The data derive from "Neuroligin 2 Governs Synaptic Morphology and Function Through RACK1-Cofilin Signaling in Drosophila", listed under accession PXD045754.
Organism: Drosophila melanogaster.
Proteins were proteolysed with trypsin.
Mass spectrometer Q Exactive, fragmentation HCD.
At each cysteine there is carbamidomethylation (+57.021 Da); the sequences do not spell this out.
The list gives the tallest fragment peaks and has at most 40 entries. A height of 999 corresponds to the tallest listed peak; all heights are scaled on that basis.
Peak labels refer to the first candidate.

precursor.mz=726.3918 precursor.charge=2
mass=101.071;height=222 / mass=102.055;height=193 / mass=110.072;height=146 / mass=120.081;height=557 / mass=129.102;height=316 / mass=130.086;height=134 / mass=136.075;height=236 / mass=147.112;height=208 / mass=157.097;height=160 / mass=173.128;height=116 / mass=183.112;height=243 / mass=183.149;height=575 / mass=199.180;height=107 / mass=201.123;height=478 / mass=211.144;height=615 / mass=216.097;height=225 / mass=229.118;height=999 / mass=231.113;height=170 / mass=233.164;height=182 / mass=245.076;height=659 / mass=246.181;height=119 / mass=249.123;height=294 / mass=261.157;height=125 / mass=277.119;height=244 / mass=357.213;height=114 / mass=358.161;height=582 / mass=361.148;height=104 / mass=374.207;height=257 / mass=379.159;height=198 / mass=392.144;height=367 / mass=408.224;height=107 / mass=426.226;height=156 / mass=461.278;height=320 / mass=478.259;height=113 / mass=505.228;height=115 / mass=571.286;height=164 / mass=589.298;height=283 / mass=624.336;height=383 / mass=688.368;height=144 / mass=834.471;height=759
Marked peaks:
y1 +K 147.11
y2 +V 246.18
y5 +YSQ 624.34
y7 +PI 834.47
b2 +LD 229.12
b3 +E 358.16
b4 +F 505.23
y1-H2O 129.10
y1-NH3 130.09
y3-NH3 357.21
a2 201.12
internal LP-CO 183.15
internal LP 211.14
internal SQ 216.10
internal DE 245.08
internal EF-CO 249.12
internal EF 277.12
internal YSQ-H2O 361.15
internal PIY 374.21
internal YSQ 379.16
internal DEF 392.14
internal PIYSQ 589.30
internal PIYSQV 688.37
immonium Q 101.07
immonium E 102.06
immonium F 120.08
immonium Y 136.08
Assignment: LDEFLPIYSQVK
How sure: 0.99
Modifications: none | Precursor error: -1.2 ppm | Share of listed intensity explained: 82%